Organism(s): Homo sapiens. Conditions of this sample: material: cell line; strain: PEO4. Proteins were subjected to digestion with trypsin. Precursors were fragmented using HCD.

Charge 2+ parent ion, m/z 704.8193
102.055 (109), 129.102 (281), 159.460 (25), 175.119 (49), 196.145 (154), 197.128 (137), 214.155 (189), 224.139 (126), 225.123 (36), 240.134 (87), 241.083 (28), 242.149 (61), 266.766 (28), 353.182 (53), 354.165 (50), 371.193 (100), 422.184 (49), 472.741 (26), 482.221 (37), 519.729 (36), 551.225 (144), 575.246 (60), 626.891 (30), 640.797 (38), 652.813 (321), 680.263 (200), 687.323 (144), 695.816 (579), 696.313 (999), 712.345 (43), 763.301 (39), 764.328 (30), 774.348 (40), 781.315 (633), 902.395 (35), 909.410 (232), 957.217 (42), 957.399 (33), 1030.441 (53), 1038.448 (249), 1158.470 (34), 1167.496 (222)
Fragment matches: y1 +R = 175.12, y3 +C[Carbamidomethyl]S = 422.18, y4 +E = 551.23, y5 +E = 680.26, y6 +T = 781.32, y7 +K = 909.41, y8 +E = 1038.45, y8 2+ = 519.73, y9 +E = 1167.50, y10 2+ +L = 640.80, b2 +QL = 242.15, b3 +E = 371.19, y6-H2O = 763.30, y9-H2O 2+ = 575.25, b2-H2O = 224.14, b2-NH3 = 225.12, b3-H2O = 353.18, b3-NH3 = 354.17, b4-H2O = 482.22, b6-NH3 = 712.35, a2 = 214.16, parent-H2O 2+ = 695.82, parent-NH3 2+ = 696.31, E immonium = 102.06
Peptide: QLEEKTEEC[Carbamidomethyl]SR - near certain
Modifications: carbamidomethylation on C9
Molecular formula: C55H93N17O24S
Protein match: Cingulin (CGN, Q9P2M7)
Protein's organism: Homo sapiens
Residues the ladder does not order: C9-S10